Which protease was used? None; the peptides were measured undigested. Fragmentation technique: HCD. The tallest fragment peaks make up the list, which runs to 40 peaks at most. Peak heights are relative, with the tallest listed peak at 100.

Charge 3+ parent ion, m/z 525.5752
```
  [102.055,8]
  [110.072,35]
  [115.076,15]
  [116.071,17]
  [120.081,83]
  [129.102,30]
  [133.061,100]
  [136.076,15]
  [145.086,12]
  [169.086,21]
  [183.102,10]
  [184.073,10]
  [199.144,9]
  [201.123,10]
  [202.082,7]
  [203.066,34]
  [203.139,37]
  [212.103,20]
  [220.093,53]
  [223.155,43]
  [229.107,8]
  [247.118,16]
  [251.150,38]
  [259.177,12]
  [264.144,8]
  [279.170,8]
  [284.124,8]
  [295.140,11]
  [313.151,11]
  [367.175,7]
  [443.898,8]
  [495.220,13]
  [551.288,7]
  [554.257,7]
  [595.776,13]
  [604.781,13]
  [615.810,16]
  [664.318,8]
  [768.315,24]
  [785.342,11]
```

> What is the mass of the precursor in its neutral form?
The expression (m/z − 1.00728) × 3 evaluates to 1573.704 Da.

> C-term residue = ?
It is asparagine (N).

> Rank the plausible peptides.
HIEDSGEKPNTFSN
Probability: 99%

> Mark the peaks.
133.061 → y1
120.081 → imm(F)
220.093 → y2
223.155 → a2
251.150 → b2
110.072 → imm(H)
203.066 → y2-17
768.315 → b7
212.103 → PN internal
595.776 → b11-18^2
604.781 → b11^2
495.220 → b4
313.151 → PNT internal
295.140 → PNT-18 internal
102.055 → imm(E)
554.257 → b10^2
202.082 → y2-18

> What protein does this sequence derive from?
Secretogranin-1 (Chgb, P16014), residues 186 to 199.

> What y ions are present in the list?
y1 and y2.

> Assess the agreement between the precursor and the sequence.
Since the calculated m/z is 525.5742, the error works out to +1.8 ppm.